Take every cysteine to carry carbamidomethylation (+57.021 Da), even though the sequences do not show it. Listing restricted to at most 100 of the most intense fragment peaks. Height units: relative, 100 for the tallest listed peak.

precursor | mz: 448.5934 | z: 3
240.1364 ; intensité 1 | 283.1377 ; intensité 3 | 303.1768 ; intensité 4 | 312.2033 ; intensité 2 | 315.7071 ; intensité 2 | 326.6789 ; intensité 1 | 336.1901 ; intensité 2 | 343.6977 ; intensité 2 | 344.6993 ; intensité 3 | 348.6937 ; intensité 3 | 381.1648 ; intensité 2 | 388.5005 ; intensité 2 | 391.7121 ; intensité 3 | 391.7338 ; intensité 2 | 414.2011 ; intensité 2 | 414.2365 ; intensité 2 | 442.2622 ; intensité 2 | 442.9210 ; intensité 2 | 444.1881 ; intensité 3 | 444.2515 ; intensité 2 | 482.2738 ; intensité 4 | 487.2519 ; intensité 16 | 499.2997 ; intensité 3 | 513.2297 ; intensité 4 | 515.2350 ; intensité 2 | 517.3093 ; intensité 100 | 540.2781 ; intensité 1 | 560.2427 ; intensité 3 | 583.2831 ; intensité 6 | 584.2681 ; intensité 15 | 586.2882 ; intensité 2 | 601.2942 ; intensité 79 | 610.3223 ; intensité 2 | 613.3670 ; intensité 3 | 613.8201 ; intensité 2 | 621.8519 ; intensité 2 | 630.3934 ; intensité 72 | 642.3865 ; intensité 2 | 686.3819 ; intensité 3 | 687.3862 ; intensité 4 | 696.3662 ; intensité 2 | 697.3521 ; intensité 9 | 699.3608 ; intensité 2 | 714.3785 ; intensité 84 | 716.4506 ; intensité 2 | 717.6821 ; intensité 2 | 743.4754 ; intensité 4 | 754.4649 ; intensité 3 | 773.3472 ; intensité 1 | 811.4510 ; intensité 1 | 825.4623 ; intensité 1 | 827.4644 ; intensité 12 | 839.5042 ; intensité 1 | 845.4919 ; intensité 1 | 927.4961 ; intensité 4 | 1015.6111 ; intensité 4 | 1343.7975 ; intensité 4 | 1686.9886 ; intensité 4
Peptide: KATADNLIK(+86.04)QR, probability 90%
Chemical formula: C57H102N18O19
Monoisotopic mass: 1342.7569 Da
Intensity explained: 82%
Backbone bonds with an ion: 5 of 10
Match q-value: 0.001
Protein's organism: Mus musculus
Precursor neutral mass: 1342.758 Da
Fragment matches: y2 +QR at 303.1768; y3 +K(+86.04) at 517.3093; y4 +I at 630.3934; y5 +L at 743.4754; b5 at 487.2519; b6 +N at 601.2942; b7 +L at 714.3785; b8 +I at 827.4644; b8++ at 414.2365; y3-H2O at 499.2997; y4-NH3 at 613.3670; b6-H2O at 583.2831; b6-NH3 at 584.2681; b7-H2O at 696.3662; b7-NH3 at 697.3521; a7 at 686.3819; parent-NH3+++ at 442.9210; ADNL internal at 414.2011

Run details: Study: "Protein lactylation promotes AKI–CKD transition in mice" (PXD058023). Sample: Mus musculus. Experimental condition: material: kidney. The protease used was trypsin. Recorded on timsTOF Pro. Multiply charged fragments may be listed at their singly charged m/z, since the data were charge-deconvoluted.